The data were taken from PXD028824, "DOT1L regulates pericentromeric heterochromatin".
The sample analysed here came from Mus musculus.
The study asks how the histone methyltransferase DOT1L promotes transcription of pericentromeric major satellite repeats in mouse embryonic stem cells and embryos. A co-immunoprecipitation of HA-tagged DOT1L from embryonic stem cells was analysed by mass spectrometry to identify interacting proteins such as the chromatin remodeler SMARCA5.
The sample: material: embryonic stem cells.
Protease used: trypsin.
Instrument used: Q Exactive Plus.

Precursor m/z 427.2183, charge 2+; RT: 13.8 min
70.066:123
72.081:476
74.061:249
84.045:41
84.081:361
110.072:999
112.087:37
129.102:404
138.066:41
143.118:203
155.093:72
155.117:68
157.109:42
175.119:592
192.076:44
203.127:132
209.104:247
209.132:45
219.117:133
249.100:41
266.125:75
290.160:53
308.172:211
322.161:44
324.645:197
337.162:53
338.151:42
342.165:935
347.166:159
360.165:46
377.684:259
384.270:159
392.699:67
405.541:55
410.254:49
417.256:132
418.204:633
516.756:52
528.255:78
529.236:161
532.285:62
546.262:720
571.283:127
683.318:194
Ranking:
#1 VAHQAGDR, 99%
Monoisotopic mass: 852.4202 Da; Error: +2.1 ppm; Taxon: Mus musculus; Observed mass: 852.422 Da
Peak annotations: {"110.072": "immonium H", "342.165": "y6 2+", "546.262": "y5", "418.204": "y4", "175.119": "y1", "72.081": "immonium V", "377.684": "y7 2+", "209.104": "AH internal", "308.172": "b3", "143.118": "a2", "683.318": "y6", "529.236": "y5-NH3", "347.166": "y3", "528.255": "y5-H2O", "266.125": "HQ internal", "290.160": "b3-H2O", "337.162": "AHQ internal", "157.109": "y1-H2O", "84.045": "immonium Q-NH3", "112.087": "immonium R-NH3"}